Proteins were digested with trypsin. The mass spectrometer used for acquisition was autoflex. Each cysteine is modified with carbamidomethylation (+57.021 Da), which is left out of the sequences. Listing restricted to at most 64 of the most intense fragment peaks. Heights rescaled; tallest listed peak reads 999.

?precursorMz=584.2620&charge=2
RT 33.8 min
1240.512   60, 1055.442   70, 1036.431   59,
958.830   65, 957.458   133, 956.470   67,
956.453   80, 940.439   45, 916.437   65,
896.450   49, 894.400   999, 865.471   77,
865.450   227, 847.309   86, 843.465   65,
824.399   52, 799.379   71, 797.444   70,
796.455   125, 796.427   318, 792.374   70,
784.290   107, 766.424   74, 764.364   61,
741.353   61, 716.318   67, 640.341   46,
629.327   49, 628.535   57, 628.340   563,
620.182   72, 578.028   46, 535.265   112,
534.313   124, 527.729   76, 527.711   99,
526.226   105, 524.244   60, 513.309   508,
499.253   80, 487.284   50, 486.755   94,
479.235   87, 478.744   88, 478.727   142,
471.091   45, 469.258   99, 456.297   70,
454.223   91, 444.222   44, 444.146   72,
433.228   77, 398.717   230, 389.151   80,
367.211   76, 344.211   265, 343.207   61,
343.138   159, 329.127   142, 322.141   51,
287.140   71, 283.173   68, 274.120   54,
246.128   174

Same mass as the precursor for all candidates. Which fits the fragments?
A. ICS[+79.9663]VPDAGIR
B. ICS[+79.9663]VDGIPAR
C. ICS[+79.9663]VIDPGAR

B, peptide ICS[+79.9663]VDGIPAR.

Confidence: 99%
Assigned peaks:
246.128 a2
274.120 b2
343.138 b3-H3PO4
343.207 y3
398.717 y8-H3PO4 2+
456.297 y4
478.727 y9-H3PO4 2+
513.309 y5
527.729 y9 2+
535.265 prec-H3PO4 2+
628.340 y6
796.427 y8-H3PO4
824.399 b8-H3PO4
894.400 y8
956.470 y9-H3PO4
1036.431 y9-H2O